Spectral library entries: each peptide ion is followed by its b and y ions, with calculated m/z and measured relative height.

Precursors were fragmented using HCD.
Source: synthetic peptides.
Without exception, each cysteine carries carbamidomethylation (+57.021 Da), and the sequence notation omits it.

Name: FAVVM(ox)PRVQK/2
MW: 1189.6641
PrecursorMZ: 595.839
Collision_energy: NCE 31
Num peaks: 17
147.11 13 y1
219.11 91 b2
275.17 1 y2
318.18 46 b3
387.72 8 y6^2
417.25 8 b4
437.25 26 y7^2
486.79 40 y8^2
522.31 18 y9^2
530.34 2 y4
627.39 100 y5
774.43 64 y6
873.50 71 y7
916.51 1 b8
972.57 34 y8
1043.60 10 y9
1044.57 12 b9

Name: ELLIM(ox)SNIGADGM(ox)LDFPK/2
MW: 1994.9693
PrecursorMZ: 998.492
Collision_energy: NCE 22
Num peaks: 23
243.13 14 b2
244.17 45 y2
356.22 32 b3
391.23 23 y3
469.30 14 b4
506.26 9 y4
616.34 14 b5
619.34 9 y5
764.34 14 y14^2
817.41 14 b7
820.89 32 y15^2
823.40 18 y7
877.43 18 y16^2
930.50 32 b8
938.43 23 y8
1009.47 14 y9
1066.49 100 y10
1179.57 18 y11
1293.61 14 y12
1380.65 32 y13
1527.68 32 y14
1605.75 5 b15
1752.82 9 b16

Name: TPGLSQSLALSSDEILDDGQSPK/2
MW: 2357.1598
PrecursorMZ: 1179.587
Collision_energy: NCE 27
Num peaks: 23
244.17 33 y2
256.13 11 b3
331.20 22 y3
369.21 22 b4
456.25 11 b5
516.28 56 y5
631.30 22 y6
746.33 33 y7
784.42 44 b8
855.46 44 b9
859.42 33 y8
968.54 33 b10
972.50 22 y9
1101.54 22 y10
1129.06 22 y22^2
1216.57 11 y11
1303.60 44 y12
1390.63 100 y13
1503.72 44 y14
1574.75 44 y15
1687.84 22 y16
1774.87 22 y17
1989.96 22 y19